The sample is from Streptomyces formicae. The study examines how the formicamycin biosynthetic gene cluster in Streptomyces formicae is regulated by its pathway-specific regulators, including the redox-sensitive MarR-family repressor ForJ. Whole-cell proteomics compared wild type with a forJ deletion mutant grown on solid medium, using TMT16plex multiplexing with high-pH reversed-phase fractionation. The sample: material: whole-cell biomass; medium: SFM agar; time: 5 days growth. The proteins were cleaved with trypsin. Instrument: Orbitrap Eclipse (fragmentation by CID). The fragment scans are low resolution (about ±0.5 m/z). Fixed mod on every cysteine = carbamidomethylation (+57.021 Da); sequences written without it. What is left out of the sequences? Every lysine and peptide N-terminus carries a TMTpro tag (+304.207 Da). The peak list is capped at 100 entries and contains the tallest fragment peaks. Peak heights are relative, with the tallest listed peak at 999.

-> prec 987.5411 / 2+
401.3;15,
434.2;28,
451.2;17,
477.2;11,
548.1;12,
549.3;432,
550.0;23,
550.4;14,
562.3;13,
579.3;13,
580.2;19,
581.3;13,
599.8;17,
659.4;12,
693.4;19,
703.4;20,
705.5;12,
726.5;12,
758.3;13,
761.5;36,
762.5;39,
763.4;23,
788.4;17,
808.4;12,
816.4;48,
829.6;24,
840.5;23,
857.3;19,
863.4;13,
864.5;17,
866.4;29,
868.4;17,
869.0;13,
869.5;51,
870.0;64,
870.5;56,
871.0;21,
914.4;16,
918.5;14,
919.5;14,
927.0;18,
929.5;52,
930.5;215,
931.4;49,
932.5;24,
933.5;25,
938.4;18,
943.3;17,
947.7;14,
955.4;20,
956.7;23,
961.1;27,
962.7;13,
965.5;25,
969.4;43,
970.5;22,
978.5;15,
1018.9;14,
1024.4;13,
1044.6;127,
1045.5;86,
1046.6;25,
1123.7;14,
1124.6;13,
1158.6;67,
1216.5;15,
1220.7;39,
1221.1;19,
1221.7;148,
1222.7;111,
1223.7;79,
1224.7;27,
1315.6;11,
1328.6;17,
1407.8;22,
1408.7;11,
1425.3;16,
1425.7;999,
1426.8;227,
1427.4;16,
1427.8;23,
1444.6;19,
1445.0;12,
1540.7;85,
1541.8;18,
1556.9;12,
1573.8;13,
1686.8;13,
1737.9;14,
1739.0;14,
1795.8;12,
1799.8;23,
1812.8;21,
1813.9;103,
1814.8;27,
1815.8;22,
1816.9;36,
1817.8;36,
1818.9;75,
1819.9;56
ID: EDPGLIDTAVEEILR (99%)
Monoisotopic mass: 1973.0642 Da
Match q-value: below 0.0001
Taxon: Streptomyces formicae
Labelled peaks: 434.2 b1, 549.3 b2, 816.4 b5, 829.6 y7, 929.5 b6, 930.5 y8, 931.4 y8+i, 1044.6 b7, 1045.5 y9, 1046.6 y9+i, 1158.6 y10, 1407.8 y13-18, 1425.7 y13, 1540.7 y14, 1541.8 y14+i, 1799.8 b14